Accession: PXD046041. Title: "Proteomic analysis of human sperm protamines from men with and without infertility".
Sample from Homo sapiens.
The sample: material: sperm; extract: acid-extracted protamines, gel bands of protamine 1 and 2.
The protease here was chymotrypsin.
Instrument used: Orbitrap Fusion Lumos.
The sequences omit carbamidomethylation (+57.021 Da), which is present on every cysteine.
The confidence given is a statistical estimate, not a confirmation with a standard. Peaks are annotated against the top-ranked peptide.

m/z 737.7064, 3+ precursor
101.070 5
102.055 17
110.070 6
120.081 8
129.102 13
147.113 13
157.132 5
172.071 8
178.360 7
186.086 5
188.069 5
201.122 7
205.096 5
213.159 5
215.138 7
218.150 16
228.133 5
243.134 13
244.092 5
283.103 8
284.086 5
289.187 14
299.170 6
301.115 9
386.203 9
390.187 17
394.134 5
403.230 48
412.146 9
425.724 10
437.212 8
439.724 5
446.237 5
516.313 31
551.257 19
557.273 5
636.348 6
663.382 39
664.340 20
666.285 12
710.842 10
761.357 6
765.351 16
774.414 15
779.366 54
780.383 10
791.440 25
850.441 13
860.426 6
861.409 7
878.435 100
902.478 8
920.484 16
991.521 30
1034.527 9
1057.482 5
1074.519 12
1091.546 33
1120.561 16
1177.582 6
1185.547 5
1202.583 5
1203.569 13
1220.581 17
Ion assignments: y1 +K (147.113), y2 +A (218.150), y3 +A (289.187), y4 +N (403.230), y5 +I (516.313), y6 +F (663.382), y7 +Q (791.440), y8 +E (920.484), y9 +N (1034.527), y10 +G (1091.546), y11 +E (1220.581), b4 (437.212), b5 +N (551.257), b6 +I (664.340), b7 +D (779.366), b7++ (390.187), b8 +V (878.435), b8++ (439.724), b9 +L (991.521), b10 +E (1120.561), b11 +G (1177.582), b13++ +NE (710.842), y1-H2O (129.102), y2-NH3 (201.122), y4-NH3 (386.203), y7-NH3 (774.414), y8-H2O (902.478), y10-NH3 (1074.519), y11-H2O (1202.583), y11-NH3 (1203.569), b7-H2O (761.357), b8-H2O (860.426), b8-NH3 (861.409), a6 (636.348), a8 (850.441), GN internal (172.071), NA internal (186.086), VL internal (213.159), LE-CO internal (215.138), NI internal (228.133), LE internal (243.134), NE internal (244.092), EGN-H2O internal (283.103), INA internal (299.170), EGN internal (301.115), FINA internal (446.237), immonium Q (101.070), immonium E (102.055), immonium H (110.070), immonium F (120.081)
Best candidate: LGEHNIDVLEGNEQFINAAK, very likely, 90%
PTMs: none; Calculated monoisotopic mass: 2210.0968 Da; Error: +0.3 ppm; Explained intensity: 88%; Bond coverage: 16 of 19; Order not shown by the fragments: L1-H4